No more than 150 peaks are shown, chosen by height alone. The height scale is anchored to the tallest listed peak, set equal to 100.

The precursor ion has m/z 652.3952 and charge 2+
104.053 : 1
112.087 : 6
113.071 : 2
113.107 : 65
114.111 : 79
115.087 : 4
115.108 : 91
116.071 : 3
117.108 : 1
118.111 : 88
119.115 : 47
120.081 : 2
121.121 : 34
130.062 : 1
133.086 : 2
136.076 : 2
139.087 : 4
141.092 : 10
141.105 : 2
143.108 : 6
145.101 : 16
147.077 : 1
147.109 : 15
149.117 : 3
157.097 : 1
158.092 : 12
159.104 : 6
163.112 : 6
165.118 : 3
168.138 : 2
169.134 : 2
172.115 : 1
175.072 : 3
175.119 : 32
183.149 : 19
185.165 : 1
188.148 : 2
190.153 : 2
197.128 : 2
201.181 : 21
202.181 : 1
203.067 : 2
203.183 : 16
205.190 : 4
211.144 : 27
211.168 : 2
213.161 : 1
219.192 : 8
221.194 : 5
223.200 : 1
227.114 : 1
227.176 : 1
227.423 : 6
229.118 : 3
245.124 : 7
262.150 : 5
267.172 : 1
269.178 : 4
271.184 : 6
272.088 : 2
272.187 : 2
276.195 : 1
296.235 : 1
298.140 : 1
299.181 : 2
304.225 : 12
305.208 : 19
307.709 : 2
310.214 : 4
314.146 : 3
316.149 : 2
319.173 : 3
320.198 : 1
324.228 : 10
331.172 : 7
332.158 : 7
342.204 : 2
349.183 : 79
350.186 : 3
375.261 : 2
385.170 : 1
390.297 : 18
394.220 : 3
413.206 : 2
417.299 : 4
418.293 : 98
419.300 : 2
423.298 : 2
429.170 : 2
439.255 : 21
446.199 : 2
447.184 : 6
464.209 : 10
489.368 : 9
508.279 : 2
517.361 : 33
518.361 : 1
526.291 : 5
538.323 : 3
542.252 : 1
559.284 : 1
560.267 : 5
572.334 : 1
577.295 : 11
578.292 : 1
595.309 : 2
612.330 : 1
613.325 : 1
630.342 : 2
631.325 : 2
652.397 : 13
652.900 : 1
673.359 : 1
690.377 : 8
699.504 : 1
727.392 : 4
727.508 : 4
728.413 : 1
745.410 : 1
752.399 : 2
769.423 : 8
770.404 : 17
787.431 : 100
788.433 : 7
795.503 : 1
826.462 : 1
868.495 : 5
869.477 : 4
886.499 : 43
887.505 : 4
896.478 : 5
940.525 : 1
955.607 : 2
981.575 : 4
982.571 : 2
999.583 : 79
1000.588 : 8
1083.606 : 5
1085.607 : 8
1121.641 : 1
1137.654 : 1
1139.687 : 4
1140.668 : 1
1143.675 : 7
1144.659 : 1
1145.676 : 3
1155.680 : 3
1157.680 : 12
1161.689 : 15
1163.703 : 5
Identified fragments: 175.119 y1 | 262.150 y2 | 349.183 y3 | 464.209 y4 | 577.295 y5 | 690.377 y6 | 787.431 y7 | 394.220 y7++ | 886.499 y8 | 418.293 b1 | 517.361 b2 | 727.508 b4 | 955.607 b6 | 158.092 y1-NH3 | 245.124 y2-NH3 | 331.172 y3-H2O | 332.158 y3-NH3 | 446.199 y4-H2O | 447.184 y4-NH3 | 559.284 y5-H2O | 560.267 y5-NH3 | 673.359 y6-NH3 | 769.423 y7-H2O | 770.404 y7-NH3 | 868.495 y8-H2O | 869.477 y8-NH3 | 390.297 a1 | 489.368 a2 | 699.504 a4 | 652.397 p++ | 147.077 int SS-CO | 169.134 int VP-CO | 175.072 int SS | 183.149 int PL-CO | 197.128 int VP | 203.067 int DS | 211.144 int PL | 227.176 int LL | 229.118 int LD | 298.140 int LDS-H2O | 310.214 int VPL | 316.149 int LDS | 324.228 int PLL | 342.204 int LLD | 423.298 int VPLL | 439.255 int PLLD | 526.291 int PLLDS | 112.087 Imm-R-NH3 | 113.107 tag reporter | 114.111 tag reporter | 115.108 tag reporter | 117.108 tag reporter | 118.111 tag reporter | 119.115 tag reporter | 121.121 tag reporter | 350.186 y3 iso1 | 419.300 b1 iso1 | 518.361 b2 iso1 | 652.900 p++ iso1 | 788.433 y7 iso1 | 887.505 y8 iso1
Top hit: [+304.2054]-LVPLLDSSR [very strong, 99%]
Modified residues: an iTRAQ 8-plex tag on the N-terminus
Precursor error: -4.3 ppm
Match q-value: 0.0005
Source protein: NAD(+) hydrolase SARM1 (SARM1, A0A452DP93)
Measured neutral mass: 1302.776 Da

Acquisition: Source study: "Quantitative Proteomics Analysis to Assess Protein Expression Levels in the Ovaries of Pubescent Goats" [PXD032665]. The analysed material came from Capra hircus. Experimental condition: strain: Anhui white goat; material: ovary; itraq mix: prepubertal and pubertal ovaries. Digestion enzyme: trypsin. Instrument | Q Exactive HF.